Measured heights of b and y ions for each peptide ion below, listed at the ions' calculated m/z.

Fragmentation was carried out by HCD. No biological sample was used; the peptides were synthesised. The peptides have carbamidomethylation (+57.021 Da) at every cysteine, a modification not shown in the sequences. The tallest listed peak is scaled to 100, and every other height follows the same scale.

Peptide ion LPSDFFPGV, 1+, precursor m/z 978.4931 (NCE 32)
mz=211.144 int=15 b(2)
mz=272.160 int=100 y(3)
mz=298.176 int=6 b(3)
mz=413.203 int=41 b(4)
mz=419.229 int=22 y(4)
mz=560.271 int=63 b(5)
mz=707.340 int=65 b(6)
mz=861.414 int=7 b(8)
mz=865.409 int=4 y(8)

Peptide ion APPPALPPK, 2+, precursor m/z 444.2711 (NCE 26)
mz=147.113 int=3 y(1)
mz=169.097 int=30 b(2)
mz=244.166 int=2 y(2)
mz=266.150 int=4 b(3)
mz=311.700 int=3 y(6)++
mz=341.218 int=15 y(3)
mz=360.226 int=24 y(7)++
mz=408.753 int=38 y(8)++
mz=547.324 int=2 b(6)
mz=622.392 int=16 y(6)
mz=719.445 int=100 y(7)
mz=816.498 int=2 y(8)

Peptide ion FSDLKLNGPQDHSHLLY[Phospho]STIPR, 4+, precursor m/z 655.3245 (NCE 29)
mz=175.119 int=4 y(1)
mz=235.108 int=29 b(2)
mz=272.172 int=41 y(2)
mz=350.135 int=29 b(3)
mz=385.256 int=8 y(3)
mz=463.219 int=6 b(4)
mz=465.228 int=12 y(7)++
mz=468.566 int=5 y(11)+++
mz=486.303 int=9 y(4)
mz=521.770 int=11 y(8)++
mz=563.950 int=6 b(15)+++
mz=573.336 int=27 y(5)
mz=581.945 int=13 y(14)+++
mz=590.300 int=6 y(9)++
mz=591.314 int=5 b(5)
mz=600.952 int=12 y(15)+++
mz=601.644 int=7 b(16)+++
mz=633.816 int=8 y(10)++
mz=638.967 int=4 y(16)+++
mz=676.661 int=10 y(17)+++
mz=682.654 int=15 b(17)+++
mz=702.345 int=19 y(11)++
mz=711.665 int=4 b(18)+++
mz=719.360 int=36 y(18)+++
mz=720.349 int=14 b(13)++
mz=757.055 int=25 y(19)+++
mz=759.859 int=17 y(12)++
mz=788.879 int=25 b(14)++
mz=795.397 int=63 y(20)+++
mz=815.393 int=14 b(21)+++
mz=816.365 int=51 y(6)
mz=824.407 int=100 y(21)+++
mz=845.421 int=13 b(15)++
mz=872.414 int=21 y(14)++
mz=875.462 int=7 b(8)
mz=900.925 int=24 y(15)++
mz=929.449 int=24 y(7)
mz=957.947 int=37 y(16)++
mz=1014.489 int=28 y(17)++
mz=1042.533 int=9 y(8)
mz=1266.624 int=4 y(10)